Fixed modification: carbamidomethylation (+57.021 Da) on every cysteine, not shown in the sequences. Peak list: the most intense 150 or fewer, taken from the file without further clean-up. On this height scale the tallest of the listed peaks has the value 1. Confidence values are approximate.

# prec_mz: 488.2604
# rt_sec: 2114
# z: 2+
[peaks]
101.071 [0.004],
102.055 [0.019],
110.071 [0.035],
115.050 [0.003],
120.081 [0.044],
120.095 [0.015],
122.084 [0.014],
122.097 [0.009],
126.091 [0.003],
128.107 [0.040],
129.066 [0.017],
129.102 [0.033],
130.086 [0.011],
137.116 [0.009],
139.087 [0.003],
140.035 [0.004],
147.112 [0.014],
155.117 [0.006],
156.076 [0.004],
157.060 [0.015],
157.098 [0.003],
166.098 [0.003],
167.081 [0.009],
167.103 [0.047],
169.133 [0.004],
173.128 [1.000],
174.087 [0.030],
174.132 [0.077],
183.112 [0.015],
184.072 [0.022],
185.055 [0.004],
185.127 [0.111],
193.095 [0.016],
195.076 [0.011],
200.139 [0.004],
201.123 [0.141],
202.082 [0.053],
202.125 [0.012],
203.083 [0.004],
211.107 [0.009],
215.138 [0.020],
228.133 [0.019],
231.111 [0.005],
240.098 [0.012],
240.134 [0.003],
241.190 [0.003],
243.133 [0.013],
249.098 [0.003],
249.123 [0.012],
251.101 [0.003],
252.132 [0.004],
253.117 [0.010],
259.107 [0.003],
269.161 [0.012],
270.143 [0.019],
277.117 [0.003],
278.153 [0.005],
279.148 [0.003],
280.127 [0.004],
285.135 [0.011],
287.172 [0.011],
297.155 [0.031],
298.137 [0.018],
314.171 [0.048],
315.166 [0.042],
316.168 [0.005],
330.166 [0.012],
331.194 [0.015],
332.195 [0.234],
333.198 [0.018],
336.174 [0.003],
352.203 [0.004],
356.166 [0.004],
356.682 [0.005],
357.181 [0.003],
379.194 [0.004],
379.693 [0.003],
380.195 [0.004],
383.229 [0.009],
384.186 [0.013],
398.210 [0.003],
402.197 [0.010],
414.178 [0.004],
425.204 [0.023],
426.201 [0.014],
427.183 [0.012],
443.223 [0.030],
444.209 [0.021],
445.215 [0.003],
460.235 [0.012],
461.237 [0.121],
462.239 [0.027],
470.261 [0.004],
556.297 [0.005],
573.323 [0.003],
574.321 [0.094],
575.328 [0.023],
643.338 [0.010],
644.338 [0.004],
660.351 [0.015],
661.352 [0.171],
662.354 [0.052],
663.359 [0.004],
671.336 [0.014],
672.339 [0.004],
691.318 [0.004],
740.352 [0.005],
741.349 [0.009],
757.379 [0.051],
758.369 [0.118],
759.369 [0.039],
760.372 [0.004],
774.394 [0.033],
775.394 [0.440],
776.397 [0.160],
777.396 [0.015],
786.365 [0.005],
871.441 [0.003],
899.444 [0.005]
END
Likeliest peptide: SLNSIEFR[Label:13C(6)15N(4)] (0.99)
Mods: a heavy SILAC label on R8
Formula: C36[13C]6H68N8[15N]4O14
Error: +0.2 ppm
Bonds covered: 6 of 7
From protein: DNA-dependent protein kinase catalytic subunit (PRKDC, P78527)
Residues: 72-79
Marked peaks: E immonium (102.055) | F immonium (120.081) | a2+ (173.128) | int(NS-CO) (174.087) | a2+ isotope (174.132) | b2-H2O+ (183.112) | int(NS-H2O) (184.072) | y1+ (185.127) | int(LN-CO) (200.139) | b2+ (201.123) | int(NS) (202.082) | b2+ isotope (202.125) | int(NS) isotope (203.083) | int(IE-CO) (215.138) | int(LN) (228.133) | int(IE) (243.133) | int(EF-CO) (249.123) | int(EF-H2O) (259.107) | int(EF) (277.117) | y4-NH3++ (279.148) | a3+ (287.172) | b3-H2O+ (297.155) | b3-NH3+ (298.137) | b3+ (315.166) | b3+ isotope (316.168) | int(SIE) (330.166) | y2+ (332.195) | y2+ isotope (333.198) | y6-H2O++ (379.194) | y6-H2O++ isotope (379.693) | b4-H2O+ (384.186) | b4+ (402.197) | y3-H2O+ (443.223) | y3-NH3+ (444.209) | y3-NH3+ isotope (445.215) | y3+ (461.237) | y3+ isotope (462.239) | y4+ (574.321) | y4+ isotope (575.328) | y5-H2O+ (643.338) | y5-H2O+ isotope (644.338) | y5+ (661.352) | y5+ isotope (662.354) | y5+ 2nd isotope (663.359) | y6-H2O+ (757.379) | y6-NH3+ (758.369) | y6-NH3+ isotope (759.369) | y6-NH3+ 2nd isotope (760.372) | y6+ (775.394) | y6+ isotope (776.397) | y6+ 2nd isotope (777.396)

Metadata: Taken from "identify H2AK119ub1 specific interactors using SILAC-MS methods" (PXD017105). The sample analysed here came from Homo sapiens. Sample details: strain: HEK293T; material: nuclear extract pull-down; extract: mononucleosome pull-down, in-gel digest; bait: H2AK119ub1 mononucleosome and unmodified H2A mononucleosome mixed. The proteins were cleaved with trypsin. Precursors were fragmented using HCD; instrument: Q Exactive.